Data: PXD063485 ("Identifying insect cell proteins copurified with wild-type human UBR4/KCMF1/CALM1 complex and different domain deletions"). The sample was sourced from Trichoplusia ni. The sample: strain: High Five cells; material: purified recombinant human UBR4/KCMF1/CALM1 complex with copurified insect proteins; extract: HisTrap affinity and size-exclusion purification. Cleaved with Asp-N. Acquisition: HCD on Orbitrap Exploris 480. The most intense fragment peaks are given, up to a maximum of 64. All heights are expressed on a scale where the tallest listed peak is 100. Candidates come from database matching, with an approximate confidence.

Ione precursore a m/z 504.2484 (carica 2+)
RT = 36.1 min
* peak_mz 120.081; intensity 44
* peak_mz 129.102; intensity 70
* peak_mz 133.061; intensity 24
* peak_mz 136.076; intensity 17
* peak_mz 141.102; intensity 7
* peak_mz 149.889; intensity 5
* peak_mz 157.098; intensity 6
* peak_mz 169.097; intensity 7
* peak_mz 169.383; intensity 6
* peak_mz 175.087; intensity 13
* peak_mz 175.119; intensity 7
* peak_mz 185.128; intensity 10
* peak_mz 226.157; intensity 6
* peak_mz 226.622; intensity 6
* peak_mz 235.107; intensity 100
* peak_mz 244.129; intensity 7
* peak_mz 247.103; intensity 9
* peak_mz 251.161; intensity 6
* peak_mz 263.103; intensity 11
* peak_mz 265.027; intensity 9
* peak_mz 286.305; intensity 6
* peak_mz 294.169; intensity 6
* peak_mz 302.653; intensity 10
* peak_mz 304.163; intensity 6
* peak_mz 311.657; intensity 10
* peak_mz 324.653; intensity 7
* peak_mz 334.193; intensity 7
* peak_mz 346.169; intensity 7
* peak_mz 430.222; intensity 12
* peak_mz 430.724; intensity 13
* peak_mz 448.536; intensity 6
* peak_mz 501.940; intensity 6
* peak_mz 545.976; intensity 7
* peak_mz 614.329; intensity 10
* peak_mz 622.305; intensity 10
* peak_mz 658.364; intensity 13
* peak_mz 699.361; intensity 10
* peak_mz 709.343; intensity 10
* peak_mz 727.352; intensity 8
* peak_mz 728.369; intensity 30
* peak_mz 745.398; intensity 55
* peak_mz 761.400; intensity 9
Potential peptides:
1. DFSGRVVNN, probability 99%
Modifications: none; Formula: C42H66N14O15; Theoretical neutral mass: 1006.4832 Da; From protein: Rho GTPase-activating protein 190 isoform X1 (LOC113498072, A0A7E5VZJ4); Observed mass: 1006.482 Da; Residues whose order the peaks leave open: D1-F2, G4-V6
Marked peaks:
imm(F): 120.08
y1: 133.06
a2: 235.11
y2: 247.10
b2: 263.10
y3: 346.17
y6: 658.36
y7-NH3: 728.37
y7: 745.40
b7: 761.40